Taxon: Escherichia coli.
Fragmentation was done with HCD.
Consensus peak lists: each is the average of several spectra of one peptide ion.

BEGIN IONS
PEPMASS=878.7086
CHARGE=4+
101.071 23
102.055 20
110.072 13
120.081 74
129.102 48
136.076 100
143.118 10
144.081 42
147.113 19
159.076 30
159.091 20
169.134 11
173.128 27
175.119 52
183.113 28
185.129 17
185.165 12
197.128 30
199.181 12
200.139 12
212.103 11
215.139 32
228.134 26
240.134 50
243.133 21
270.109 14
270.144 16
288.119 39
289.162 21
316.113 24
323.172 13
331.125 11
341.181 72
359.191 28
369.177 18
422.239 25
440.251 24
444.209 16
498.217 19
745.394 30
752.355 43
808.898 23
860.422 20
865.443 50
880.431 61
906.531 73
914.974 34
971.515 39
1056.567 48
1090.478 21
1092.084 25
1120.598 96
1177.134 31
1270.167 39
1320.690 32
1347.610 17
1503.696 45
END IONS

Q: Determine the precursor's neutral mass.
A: Result 3510.805 Da; calc: (m/z − 1.00728) × 4.

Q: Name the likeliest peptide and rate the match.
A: ASVTVEGEVTGEIGAGLLVLLGVEKDDDEQKANR 0.99

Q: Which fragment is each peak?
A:
101.071,immonium Q
102.055,immonium E
159.076,b2
175.119,y1
200.139,int KA
215.139,int EI-28
240.134,b3-18
243.133,int EI
270.109,int TGE-18
288.119,int TGE
289.162,y2
316.113,int EGE
341.181,b4-18
359.191,b4
440.251,b5-18
745.394,y6
752.355,y13^2
808.898,y14^2
860.422,y7
865.443,y15^2
914.974,y16^2
971.515,y17^2
1056.567,y19^2
1090.478,y9
1092.084,y20^2
1120.598,y21^2
1177.134,y22^2
1270.167,y24^2
1320.690,y25^2
1347.610,y11
1503.696,y13

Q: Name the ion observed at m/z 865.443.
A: For m/z 865.443, the assignment is y15^2: the last 15 residues (LLGVEKDDDEQKANR), charge 2+.

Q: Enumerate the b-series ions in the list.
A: b2 and b4.